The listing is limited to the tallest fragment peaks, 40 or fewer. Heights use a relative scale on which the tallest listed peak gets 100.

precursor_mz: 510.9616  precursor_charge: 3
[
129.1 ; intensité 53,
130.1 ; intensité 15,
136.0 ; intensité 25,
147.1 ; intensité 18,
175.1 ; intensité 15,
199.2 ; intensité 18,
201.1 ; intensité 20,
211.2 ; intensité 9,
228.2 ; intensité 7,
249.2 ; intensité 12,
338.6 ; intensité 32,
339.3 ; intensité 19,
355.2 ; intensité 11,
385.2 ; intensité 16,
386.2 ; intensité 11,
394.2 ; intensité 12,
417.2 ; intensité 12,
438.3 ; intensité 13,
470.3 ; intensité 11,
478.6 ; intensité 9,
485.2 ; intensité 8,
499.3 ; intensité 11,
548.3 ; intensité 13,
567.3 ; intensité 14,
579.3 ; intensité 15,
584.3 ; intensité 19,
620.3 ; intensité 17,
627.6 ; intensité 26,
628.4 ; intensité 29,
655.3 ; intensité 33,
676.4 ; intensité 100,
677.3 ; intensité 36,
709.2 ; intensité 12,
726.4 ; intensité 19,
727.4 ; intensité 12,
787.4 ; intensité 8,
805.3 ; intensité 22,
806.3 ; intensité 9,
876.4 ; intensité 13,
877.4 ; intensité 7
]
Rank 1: KLLDNAAEPYRIK [99%]
Monoisotopic mass: 1529.8566 Da; Explained intensity: 60%; Cleavages seen: 8 of 12; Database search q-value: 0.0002; Precursor neutral mass: 1529.863 Da; Order not shown by the fragments: K1-L3, Y10-I12
Peak annotations: 147.1 -> y1; 579.3 -> y4; 676.4 -> y5; 338.6 -> y5++; 805.3 -> y6; 876.4 -> y7; 355.2 -> b3; 470.3 -> b4; 584.3 -> b5; 655.3 -> b6; 726.4 -> b7; 129.1 -> y1-H2O; 787.4 -> y6-H2O; 394.2 -> y6-H2O++; 567.3 -> b5-NH3; 136.0 -> imm Y; 677.3 -> y5 13C; 806.3 -> y6 13C; 877.4 -> y7 13C

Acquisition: The proteins had been digested by trypsin. Mass spectrometer Orbitrap Fusion, fragmentation HCD. Fragment m/z values are accurate only to about 0.5.